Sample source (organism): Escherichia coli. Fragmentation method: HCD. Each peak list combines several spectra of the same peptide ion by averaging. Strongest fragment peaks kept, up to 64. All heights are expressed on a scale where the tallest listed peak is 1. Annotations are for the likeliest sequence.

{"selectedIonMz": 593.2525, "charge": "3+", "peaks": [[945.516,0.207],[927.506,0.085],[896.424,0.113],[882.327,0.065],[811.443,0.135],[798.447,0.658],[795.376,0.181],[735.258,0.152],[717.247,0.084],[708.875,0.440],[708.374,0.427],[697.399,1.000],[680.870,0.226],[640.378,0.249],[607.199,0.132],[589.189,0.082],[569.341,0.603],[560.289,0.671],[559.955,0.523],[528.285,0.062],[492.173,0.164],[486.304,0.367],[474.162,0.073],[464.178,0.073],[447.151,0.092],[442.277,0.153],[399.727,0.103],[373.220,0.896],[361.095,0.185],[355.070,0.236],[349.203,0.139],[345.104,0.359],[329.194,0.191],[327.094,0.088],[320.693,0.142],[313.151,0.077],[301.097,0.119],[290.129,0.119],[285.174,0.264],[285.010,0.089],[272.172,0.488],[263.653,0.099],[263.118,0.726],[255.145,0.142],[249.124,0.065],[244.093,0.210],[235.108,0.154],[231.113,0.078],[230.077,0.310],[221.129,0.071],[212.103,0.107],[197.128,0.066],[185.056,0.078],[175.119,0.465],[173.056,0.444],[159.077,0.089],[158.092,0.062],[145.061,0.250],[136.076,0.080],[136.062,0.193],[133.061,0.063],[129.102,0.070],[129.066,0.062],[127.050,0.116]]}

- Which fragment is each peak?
  697.399: y7-H3PO4; 373.220: y3; 798.447: y8-H3PO4; 569.341: y5-H3PO4; 272.172: y2; 175.119: y1; 173.056: b2; 486.304: y4; 345.104: b4; 230.077: b3; 285.174: y5-H3PO4^2; 145.061: a2; 640.378: y6-H3PO4; 244.093: int. DQ; 945.516: y9-H3PO4; 795.376: y7; 492.173: b5; 735.258: b7; 255.145: y2-NH3; 320.693: y6-H3PO4^2; 349.203: y7-H3PO4^2; 607.199: b6; 896.424: y8; 399.727: y8-H3PO4^2; 159.077: int. TG; 327.094: b4-H2O; 717.247: b7-H2O; 589.189: b6-H2O; 231.113: int. FT-H2O; 464.178: a5; 474.162: b5-H2O; 221.129: int. FT-CO; 882.327: b8; 249.124: int. FT; 129.066: int. GA; 158.092: y1-NH3

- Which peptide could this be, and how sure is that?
  DGGDFDQFTGAT(+79.97)ITPR (99%)

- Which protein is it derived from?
  Ion-translocating oxidoreductase complex subunit G (rsxG, P77285), residues 163 to 178.

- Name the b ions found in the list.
  b2, b3, b4, b5, b6, b7 and b8.

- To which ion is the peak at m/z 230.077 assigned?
  Ion: b3. m/z: 230.077. Corresponds to the first 3 residues (DGG), charge 1+.